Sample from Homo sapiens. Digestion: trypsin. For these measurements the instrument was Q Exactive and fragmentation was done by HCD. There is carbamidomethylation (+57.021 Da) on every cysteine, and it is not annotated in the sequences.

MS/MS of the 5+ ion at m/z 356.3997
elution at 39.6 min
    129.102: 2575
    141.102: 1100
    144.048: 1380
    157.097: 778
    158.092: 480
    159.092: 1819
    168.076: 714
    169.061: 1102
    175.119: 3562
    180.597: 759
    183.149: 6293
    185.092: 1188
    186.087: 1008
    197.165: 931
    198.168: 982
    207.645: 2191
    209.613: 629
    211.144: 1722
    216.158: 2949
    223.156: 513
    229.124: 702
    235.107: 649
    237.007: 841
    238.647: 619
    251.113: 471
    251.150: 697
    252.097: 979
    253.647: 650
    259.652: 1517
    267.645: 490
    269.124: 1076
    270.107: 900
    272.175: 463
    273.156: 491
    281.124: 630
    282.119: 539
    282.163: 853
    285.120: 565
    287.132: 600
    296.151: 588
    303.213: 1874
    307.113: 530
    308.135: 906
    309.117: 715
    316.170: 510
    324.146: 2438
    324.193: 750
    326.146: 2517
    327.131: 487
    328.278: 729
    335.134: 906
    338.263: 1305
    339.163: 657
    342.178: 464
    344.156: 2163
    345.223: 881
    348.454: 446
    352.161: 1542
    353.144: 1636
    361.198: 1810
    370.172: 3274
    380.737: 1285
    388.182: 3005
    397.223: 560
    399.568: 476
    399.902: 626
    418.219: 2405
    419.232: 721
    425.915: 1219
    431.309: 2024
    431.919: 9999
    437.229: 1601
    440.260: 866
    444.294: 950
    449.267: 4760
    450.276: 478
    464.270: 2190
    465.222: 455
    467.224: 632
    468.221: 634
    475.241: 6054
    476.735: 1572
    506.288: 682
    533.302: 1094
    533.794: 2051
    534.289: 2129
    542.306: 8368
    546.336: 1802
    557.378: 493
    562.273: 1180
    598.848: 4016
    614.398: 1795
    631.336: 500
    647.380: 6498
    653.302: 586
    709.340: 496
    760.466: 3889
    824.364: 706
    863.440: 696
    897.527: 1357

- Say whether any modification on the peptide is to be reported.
  Modifications to report: none.

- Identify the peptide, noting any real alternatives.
  QGTTPPIWHLTDKKR
Probability correct: 99%
Could also be: none close

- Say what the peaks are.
  158.092: a2
159.092: W immonium
168.076: b2-H2O
169.061: b2-NH3
175.119: y1
183.149: internal-PI-CO
186.087: b2
207.645: y3-NH3++
211.144: internal-PI
216.158: y3++
223.156: internal-HL-CO
251.150: internal-HL
269.124: b3-H2O
270.107: b3-NH3
287.132: b3
296.151: internal-WH-CO
303.213: y2
324.146: internal-WH
324.193: y5++
370.172: b4-H2O
380.737: y6++
388.182: b4
397.223: internal-PIW
399.568: y9+++
399.902: y9+++ isotope
431.309: y3
431.919: y10+++
437.229: internal-IWH
440.260: y7-H2O++
449.267: y7++
464.270: y11+++
467.224: b5-H2O
533.302: y8-H2O++
533.794: y8-NH3++
542.306: y8++
546.336: y4
598.848: y9++
631.336: internal-PPIWH
647.380: y5
760.466: y6
863.440: b8-H2O
897.527: y7

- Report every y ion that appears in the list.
  y1, y2, y3, y4, y5, y6, y7, y8, y9, y10 and y11.

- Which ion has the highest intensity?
  That's y10+++ at m/z 431.919, in other words the last 10 residues (PIWHLTDKKR), charge 3+.